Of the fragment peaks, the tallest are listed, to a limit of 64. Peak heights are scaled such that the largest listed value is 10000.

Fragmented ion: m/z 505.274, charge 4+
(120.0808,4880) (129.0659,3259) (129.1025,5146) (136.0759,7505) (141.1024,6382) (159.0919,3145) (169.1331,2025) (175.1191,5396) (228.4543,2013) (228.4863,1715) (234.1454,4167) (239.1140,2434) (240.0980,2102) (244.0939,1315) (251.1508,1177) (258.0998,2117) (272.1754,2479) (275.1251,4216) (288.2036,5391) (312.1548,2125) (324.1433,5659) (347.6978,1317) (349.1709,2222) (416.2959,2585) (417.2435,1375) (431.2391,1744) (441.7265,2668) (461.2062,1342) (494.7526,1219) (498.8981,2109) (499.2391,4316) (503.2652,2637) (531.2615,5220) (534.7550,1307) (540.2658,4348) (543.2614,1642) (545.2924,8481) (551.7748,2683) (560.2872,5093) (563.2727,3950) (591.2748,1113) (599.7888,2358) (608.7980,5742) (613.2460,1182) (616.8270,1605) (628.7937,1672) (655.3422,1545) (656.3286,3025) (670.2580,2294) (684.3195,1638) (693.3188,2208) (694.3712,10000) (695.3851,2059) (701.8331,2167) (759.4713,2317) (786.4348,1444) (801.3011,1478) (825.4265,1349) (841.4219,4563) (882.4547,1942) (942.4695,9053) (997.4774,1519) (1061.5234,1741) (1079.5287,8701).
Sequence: KHNLGINNNNILQPVDSK (very likely, 90%)
Formula: C86H144N28O28
Calculated monoisotopic mass: 2017.0705 Da
Matched intensity: 19%
Cleavages seen: 6 of 17
Taxon: Homo sapiens
Precursor neutral mass: 2017.067 Da
Ions assigned: {"129.1025": "y1-H2O", "234.1454": "y2", "349.1709": "y3", "494.7526": "b9-NH3²⁺", "503.2652": "b9²⁺", "545.2924": "y5", "551.7748": "b10-NH3²⁺", "560.2872": "b10²⁺", "616.8270": "b11²⁺", "655.3422": "y6-H2O", "656.3286": "y6-NH3", "786.4348": "y7"}
Probable second peptide in the scan: QQMGADGMYDKLR, charge 3, m/z 504.90; its peaks: y1 175.1191, y2 288.2036, y3 416.2959, y6 825.4265, y7 882.4547, y8 997.4774

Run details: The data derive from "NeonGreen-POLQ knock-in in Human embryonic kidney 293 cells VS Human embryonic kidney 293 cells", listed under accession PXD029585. Species sampled: Homo sapiens. Nuclear extracts (5 mg) immunoprecipitated with mNeonGreen-Trap magnetic agarose beads, on-bead trypsin/LysC digestion, C18 StageTip desalting; label-free nanoLC-MS/MS on Orbitrap Exploris 480. For digestion, trypsin was used. Spectra were recorded on Orbitrap Exploris 480 using HCD fragmentation.